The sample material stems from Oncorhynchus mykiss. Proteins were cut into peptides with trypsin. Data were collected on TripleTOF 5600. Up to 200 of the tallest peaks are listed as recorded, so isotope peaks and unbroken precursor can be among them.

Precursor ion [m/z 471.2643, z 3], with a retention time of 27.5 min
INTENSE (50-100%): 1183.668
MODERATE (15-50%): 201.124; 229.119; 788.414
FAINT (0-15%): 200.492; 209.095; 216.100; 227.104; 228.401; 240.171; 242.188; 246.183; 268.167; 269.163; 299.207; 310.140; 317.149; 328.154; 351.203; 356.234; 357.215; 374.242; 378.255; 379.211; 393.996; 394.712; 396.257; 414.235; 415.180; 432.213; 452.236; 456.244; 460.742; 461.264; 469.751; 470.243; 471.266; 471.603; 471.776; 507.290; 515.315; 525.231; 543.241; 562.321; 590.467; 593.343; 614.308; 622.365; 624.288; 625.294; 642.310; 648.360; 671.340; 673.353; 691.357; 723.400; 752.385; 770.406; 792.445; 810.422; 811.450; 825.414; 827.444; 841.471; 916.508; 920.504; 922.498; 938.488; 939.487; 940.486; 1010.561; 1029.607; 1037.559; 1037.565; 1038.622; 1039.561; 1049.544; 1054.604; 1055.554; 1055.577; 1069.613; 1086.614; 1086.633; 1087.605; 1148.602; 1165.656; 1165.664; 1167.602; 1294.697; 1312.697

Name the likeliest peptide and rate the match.
VEPGLKPETSQVK - 0.99

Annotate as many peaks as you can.
1183.67,y11
788.41,y7
201.12,a2
229.12,b2
1086.61,y10
268.17,internal PGL
396.26,internal PGLK
916.51,y8
471.27,precursor^3+
562.32,y5
543.24,internal PETSQ
461.26,y4
642.31,internal PETSQV
770.41,y7-18
691.36,y6
242.19,internal LK
246.18,y2
1294.70,y12-18
1165.66,y11-18
1312.70,y12
227.10,internal EP
394.71,y7^2+
471.60,precursor^3+ 13C
357.22,y3-17
1029.61,y9
299.21,internal GLK
456.24,internal KPET
673.35,y6-18
415.18,internal PETS
374.24,y3
1148.60,b11-18

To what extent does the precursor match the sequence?
By calculation the m/z is 471.2646, which means an error of -0.5 ppm.

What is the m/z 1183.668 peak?
It is y11 at m/z 1183.668: the last 11 residues (PGLKPETSQVK), charge 1+.

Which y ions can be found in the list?
y2, y3, y4, y5, y6, y7, y8, y9, y10, y11 and y12.

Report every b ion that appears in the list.
b2.